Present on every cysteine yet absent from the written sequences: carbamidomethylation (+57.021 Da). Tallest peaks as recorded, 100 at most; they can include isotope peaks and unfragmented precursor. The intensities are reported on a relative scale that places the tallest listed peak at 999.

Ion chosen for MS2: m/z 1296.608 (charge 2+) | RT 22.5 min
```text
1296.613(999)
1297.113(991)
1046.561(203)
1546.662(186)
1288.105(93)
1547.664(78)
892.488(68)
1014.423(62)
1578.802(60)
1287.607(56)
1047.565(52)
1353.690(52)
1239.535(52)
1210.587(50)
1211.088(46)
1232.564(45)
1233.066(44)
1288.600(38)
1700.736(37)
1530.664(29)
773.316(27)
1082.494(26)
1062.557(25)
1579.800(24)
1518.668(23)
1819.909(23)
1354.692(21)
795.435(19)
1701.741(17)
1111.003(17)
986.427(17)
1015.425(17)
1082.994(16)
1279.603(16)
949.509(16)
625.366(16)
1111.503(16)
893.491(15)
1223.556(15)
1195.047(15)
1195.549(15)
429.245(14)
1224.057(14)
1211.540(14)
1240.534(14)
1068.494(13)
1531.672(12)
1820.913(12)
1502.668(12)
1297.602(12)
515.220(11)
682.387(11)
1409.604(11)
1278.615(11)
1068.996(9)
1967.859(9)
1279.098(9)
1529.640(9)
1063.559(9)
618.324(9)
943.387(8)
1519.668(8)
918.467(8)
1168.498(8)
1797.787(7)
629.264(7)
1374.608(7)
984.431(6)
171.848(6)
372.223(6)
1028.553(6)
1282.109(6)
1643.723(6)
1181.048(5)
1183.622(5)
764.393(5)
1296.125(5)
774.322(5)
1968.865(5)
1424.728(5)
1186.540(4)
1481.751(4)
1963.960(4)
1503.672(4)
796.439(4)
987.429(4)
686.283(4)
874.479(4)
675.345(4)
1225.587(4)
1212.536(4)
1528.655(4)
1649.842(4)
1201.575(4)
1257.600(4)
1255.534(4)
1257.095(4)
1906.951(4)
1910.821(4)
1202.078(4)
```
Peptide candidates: {"GDRGENGSP(ox)GAPGAP(ox)GHPGPP(ox)GPVGPAGK": 0.90}
PTMs: oxidation on P9, oxidation on P15 and oxidation on P21
Intensity explained: 92%
Backbone bonds with an ion: 21 of 28
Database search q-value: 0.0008
Protein match: Collagen alpha-1(III) chain (COL3A1, P02461)
Location: 1032-1060
Residues whose order the peaks leave open: G1-D2, R3-E5, P9-G10, P15-G16, P23-V24, P26-A27
Peak labels:
1296.61  p^2
1297.11  p^2 iso1
1046.56  y12
1546.66  b17
1288.11  p-H2O^2 iso1
1547.66  b17 iso1
892.49  y10
1014.42  b11
1578.80  y18
1287.61  p-H2O^2
1047.57  y12 iso1
1353.69  y15
1239.54  b14
1210.59  y27^2
1211.09  y27^2 iso1
1288.60  p-H2O^2 iso2
1700.74  b19
773.32  b8
1082.49  b24^2
1579.80  y18 iso1
1518.67  a17
1819.91  y21
1354.69  y15 iso1
795.44  y9
1701.74  b19 iso1
1111.00  b25^2
986.43  a11
1015.43  b11 iso1
1082.99  b24^2 iso1
949.51  y11
625.37  y7
1111.50  b25^2 iso1
893.49  y10 iso1
1223.56  b28^2
1195.05  b27^2
1195.55  b27^2 iso1
429.25  y5
1224.06  b28^2 iso1
1211.54  a14
1240.53  b14 iso1
1820.91  y21 iso1
515.22  b5
682.39  y8
1409.60  b16
1967.86  b22
1529.64  b17-NH3
943.39  b10
1519.67  a17 iso1
1168.50  b13
1797.79  b20
629.26  b6
984.43  b22^2
372.22  y4
1643.72  b18
1183.62  y13
774.32  b8 iso1
1968.87  b22 iso1
1424.73  y16
1186.54  b27-NH3^2
1481.75  y17
1963.96  y23
796.44  y9 iso1
987.43  a11 iso1
686.28  b7
1212.54  a14 iso1
1528.66  b17-H2O
1649.84  y19
1201.58  y27-H2O^2
1906.95  y22
1910.82  b21
1202.08  y27-H2O^2 iso1

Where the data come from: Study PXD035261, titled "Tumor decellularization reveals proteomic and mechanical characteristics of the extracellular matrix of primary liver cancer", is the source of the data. The biological material was derived from Homo sapiens. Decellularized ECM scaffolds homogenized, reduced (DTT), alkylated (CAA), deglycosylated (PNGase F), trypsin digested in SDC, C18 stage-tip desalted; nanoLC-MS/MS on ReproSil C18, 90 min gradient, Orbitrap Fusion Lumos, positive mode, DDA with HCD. The peptides result from digestion with trypsin. Acquisition: HCD on Orbitrap Fusion Lumos.